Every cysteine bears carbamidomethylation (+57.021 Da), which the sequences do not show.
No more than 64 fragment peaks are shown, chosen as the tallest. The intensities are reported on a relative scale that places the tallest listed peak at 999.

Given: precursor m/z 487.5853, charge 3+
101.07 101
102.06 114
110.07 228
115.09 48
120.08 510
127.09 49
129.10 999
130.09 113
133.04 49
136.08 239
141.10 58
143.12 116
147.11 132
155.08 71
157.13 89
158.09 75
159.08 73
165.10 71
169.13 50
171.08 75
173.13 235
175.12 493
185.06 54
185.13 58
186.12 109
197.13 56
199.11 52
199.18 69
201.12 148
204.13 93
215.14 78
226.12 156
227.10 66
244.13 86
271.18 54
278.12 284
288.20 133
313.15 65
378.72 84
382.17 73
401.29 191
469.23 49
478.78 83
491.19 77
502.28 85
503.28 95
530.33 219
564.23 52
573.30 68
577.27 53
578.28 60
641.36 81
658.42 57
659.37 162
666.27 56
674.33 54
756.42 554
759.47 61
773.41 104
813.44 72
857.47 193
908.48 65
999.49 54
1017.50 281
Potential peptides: {"ISDKCTPEELIR": 0.99}
Mods: only the fixed ones; Error: -0.0 ppm; Matched intensity: 39%; Bonds covered: 11 of 11; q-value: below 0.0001; Order not fixed by the main ion series: none
Marked peaks: Imm-E 102.06, Imm-C(cam) 133.04, y1-NH3 158.09, a2 173.13, y1 175.12, b2 201.12, y2-NH3 271.18, y2 288.20, y6++ 378.72, y3 401.29, internal SDKC 491.19, y4 530.33, y9++ 573.30, y5-H2O 641.36, y5 659.37, y11++ 674.33, y6 756.42, y7 857.47, y8-H2O 999.49, y8 1017.50

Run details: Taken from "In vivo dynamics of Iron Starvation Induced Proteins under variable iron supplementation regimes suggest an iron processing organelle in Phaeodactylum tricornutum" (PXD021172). Biological source: Phaeodactylum tricornutum. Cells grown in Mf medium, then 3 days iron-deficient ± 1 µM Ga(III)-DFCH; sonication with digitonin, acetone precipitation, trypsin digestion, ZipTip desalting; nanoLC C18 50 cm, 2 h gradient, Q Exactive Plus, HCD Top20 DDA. Experimental condition: material: cells. Proteolysis: trypsin. Analysis was carried out on Q Exactive Plus.